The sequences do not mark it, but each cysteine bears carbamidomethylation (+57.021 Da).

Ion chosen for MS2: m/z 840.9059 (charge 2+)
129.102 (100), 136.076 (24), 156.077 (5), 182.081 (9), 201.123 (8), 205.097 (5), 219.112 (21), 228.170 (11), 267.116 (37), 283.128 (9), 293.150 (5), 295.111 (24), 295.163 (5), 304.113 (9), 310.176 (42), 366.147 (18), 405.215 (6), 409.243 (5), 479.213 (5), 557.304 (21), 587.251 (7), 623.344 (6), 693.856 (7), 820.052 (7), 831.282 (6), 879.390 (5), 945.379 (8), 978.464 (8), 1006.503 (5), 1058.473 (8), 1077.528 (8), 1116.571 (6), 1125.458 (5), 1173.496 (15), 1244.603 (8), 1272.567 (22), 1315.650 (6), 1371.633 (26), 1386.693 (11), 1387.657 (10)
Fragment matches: 310.176 [y2], 267.116 [a2], 1371.633 [b12], 295.111 [b2], 136.076 [immonium Y], 1272.567 [b11], 366.147 [b3], 1173.496 [b10], 228.170 [int. VK], 1386.693 [y12], 182.081 [y1], 1058.473 [b9], 1244.603 [y10], 945.379 [b8], 587.251 [b10 2+], 693.856 [y12 2+], 1116.571 [y9], 1315.650 [y11], 623.344 [y5], 293.150 [y2-NH3], 409.243 [y3]
Candidate: YMAAQENHIDVVKY
Certainty: 99%
Molecular formula: C75H113N19O23S
Error: -0.3 ppm
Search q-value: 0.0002
Precursor neutral mass: 1679.797 Da
Order not shown by the fragments: Y1-M2, E6-H8

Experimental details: The sample analysed here came from Homo sapiens. Sample conditions: material: prefrontal cortex, sarkosyl-insoluble filament extract; clinical group: FTLD-TDP type C; extract: sarkosyl-insoluble, chymotrypsin digest; fraction: 2. The peptides result from digestion with chymotrypsin. Recorded with HCD fragmentation (instrument: Q Exactive Plus).